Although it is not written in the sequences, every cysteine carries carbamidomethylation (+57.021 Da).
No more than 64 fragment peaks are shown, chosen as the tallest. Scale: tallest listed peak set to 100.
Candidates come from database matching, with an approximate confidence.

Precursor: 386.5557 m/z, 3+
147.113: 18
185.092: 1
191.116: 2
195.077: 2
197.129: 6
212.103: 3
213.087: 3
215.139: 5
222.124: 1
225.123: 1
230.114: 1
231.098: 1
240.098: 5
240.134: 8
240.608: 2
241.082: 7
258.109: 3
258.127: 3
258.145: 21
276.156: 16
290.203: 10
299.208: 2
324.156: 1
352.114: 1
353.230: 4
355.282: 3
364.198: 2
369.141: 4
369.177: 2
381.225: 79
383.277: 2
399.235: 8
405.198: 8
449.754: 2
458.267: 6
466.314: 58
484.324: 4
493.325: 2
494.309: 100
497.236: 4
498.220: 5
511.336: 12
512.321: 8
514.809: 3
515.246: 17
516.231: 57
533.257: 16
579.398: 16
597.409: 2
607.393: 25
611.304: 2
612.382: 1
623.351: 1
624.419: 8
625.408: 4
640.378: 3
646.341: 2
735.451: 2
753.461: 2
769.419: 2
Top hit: EIRLIQEEK
Conf.: 0.99
Molecular formula: C50H88N14O17
Calculated mass: 1156.6452 Da
Precursor error: +0.1 ppm
Intensity explained: 72%
Bond coverage: 8 of 8
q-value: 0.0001
Order not fixed by the main ion series: none
Peak identities:
147.113: 18 y1
185.092: 1 unassigned
191.116: 2 b3-H2O(2+)
195.077: 2 unassigned
197.129: 6 unassigned
212.103: 3 unassigned
213.087: 3 unassigned
215.139: 5 a2
222.124: 1 unassigned
225.123: 1 b2-H2O
230.114: 1 internal-QE-CO
231.098: 1 unassigned
240.098: 5 internal-QE-H2O
240.134: 8 unassigned
240.608: 2 unassigned
241.082: 7 unassigned
258.109: 3 internal-QE
258.127: 3 y4-H2O(2+)
258.145: 21 y2-H2O
276.156: 16 y2
290.203: 10 unassigned
299.208: 2 unassigned
324.156: 1 unassigned
352.114: 1 unassigned
353.230: 4 unassigned
355.282: 3 unassigned
364.198: 2 unassigned
369.141: 4 unassigned
369.177: 2 unassigned
381.225: 79 b3-H2O
383.277: 2 internal-IRL
399.235: 8 b3
405.198: 8 y3
449.754: 2 y7-NH3(2+)
458.267: 6 y7(2+)
466.314: 58 unassigned
484.324: 4 a4
493.325: 2 unassigned
494.309: 100 b4-H2O
497.236: 4 unassigned
498.220: 5 unassigned
511.336: 12 internal-RLIQ
512.321: 8 b4
514.809: 3 y8(2+)
515.246: 17 y4-H2O
516.231: 57 y4-NH3
533.257: 16 y4
579.398: 16 unassigned
597.409: 2 a5
607.393: 25 b5-H2O
611.304: 2 unassigned
612.382: 1 unassigned
623.351: 1 unassigned
624.419: 8 unassigned
625.408: 4 b5
640.378: 3 unassigned
646.341: 2 y5
735.451: 2 b6-H2O
753.461: 2 b6
769.419: 2 unassigned

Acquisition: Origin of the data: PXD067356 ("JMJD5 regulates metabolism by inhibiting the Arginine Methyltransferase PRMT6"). Species in the dataset: Homo sapiens and Mus musculus. Experimental condition: genotype: JMJD5 wild type. Protease for the digest: trypsin. The instrument was Orbitrap Fusion Lumos, and the fragmentation method was HCD.